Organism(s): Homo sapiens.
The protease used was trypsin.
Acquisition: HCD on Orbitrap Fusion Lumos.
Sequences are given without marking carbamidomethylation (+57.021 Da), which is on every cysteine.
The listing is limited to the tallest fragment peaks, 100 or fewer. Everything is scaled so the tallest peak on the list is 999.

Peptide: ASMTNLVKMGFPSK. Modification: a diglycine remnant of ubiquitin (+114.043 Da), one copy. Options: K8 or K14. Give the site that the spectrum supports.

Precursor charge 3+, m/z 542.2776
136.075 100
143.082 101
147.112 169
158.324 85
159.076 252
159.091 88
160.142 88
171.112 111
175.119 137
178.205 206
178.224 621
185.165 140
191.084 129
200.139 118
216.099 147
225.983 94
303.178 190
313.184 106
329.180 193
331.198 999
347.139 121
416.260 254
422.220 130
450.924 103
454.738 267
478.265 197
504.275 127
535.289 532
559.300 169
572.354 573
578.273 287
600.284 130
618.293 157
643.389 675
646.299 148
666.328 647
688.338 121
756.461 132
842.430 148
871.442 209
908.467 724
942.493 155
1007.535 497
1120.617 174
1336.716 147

Site = K8; peptide = ASMTNLVK[+114.0429]MGFPSK. The ion evidence from y3 at 331.198, y5 at 535.289 and y6 at 666.328 matches a modified K8 and not a modification on K14.

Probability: 99%
Matched peaks:
y3	331.198
y7	908.467
y6	666.328
y5	535.289
y8	1007.535
internal-K[+114.0429]MGF	578.273
y7^2+	454.738
b2	159.076
y4	478.265
internal-TNL	329.180
y9	1120.617
y1	147.112
b6	618.293
internal-TN	216.099
b6-H2O	600.284
y8^2+	504.275
internal-MTN	347.139
y3-H2O	313.184